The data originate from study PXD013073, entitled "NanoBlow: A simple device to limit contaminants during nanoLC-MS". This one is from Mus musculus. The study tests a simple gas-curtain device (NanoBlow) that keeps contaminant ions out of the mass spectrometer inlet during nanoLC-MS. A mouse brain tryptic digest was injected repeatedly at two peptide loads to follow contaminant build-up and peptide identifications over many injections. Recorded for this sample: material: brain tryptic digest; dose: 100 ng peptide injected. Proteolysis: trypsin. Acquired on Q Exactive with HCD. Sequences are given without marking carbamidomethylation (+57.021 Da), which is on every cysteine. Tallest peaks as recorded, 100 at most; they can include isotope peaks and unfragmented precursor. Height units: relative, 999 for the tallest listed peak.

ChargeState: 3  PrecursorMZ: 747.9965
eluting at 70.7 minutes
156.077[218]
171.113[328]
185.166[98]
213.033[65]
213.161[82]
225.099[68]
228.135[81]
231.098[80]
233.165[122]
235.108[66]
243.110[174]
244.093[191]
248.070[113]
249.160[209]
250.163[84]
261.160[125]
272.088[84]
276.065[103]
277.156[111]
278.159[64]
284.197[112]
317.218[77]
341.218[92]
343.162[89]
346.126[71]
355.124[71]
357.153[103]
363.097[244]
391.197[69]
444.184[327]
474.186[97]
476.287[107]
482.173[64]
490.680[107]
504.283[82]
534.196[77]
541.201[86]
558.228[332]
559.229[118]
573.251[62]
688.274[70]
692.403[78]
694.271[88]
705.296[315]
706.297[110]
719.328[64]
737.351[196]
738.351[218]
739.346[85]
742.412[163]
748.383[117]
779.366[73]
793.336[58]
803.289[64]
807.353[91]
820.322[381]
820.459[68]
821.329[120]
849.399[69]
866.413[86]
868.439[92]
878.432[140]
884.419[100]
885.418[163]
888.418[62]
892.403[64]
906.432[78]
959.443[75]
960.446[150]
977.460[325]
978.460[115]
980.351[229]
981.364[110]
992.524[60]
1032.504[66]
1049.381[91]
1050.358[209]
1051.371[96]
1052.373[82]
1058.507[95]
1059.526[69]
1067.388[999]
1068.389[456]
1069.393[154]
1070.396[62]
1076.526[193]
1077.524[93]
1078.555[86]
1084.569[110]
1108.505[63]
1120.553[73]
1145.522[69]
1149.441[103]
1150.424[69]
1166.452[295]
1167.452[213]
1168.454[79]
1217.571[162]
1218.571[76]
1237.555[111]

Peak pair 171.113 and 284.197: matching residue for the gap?
The observed gap, 113.084, agrees with the residue mass of leucine or isoleucine (L/I), 113.084.

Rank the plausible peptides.
GILGYTEDQVVSCDFNSNSH
Est. probability: 99%

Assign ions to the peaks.
156.077 -> y1, 171.113 -> b2, 225.099 -> y2-H2O, 228.135 -> QV internal, 231.098 -> TE internal, 243.110 -> y2, 244.093 -> DQ internal, 248.070 -> SC internal, 276.065 -> CD internal, 284.197 -> b3, 341.218 -> b4, 343.162 -> DQV internal, 346.126 -> TED internal, 357.153 -> y3, 363.097 -> SCD internal, 444.184 -> y4, 474.186 -> TEDQ internal, 476.287 -> a5, 490.680 -> y8²⁺, 504.283 -> b5, 534.196 -> y9²⁺, 541.201 -> y5-NH3, 558.228 -> y5, 559.229 -> y5 isotope, 688.274 -> y6-NH3, 705.296 -> y6, 706.297 -> y6 isotope, 803.289 -> y7-NH3, 820.322 -> y7, 821.329 -> y7 isotope, 849.399 -> b8, 959.443 -> b9-H2O, 977.460 -> b9, 978.460 -> b9 isotope, 980.351 -> y8, 1049.381 -> y9-H2O, 1050.358 -> y9-NH3, 1051.371 -> y9-NH3 isotope, 1052.373 -> y9-NH3 2nd isotope, 1058.507 -> b10-H2O, 1067.388 -> y9, 1068.389 -> y9 isotope, 1069.393 -> y9 2nd isotope, 1070.396 -> y9 3rd isotope, 1076.526 -> b10, 1077.524 -> b10 isotope, 1166.452 -> y10, 1167.452 -> y10 isotope, 1168.454 -> y10 2nd isotope

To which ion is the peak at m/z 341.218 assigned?
m/z 341.218 is identified as b4, representing the first 4 residues (GILG), charge 1+.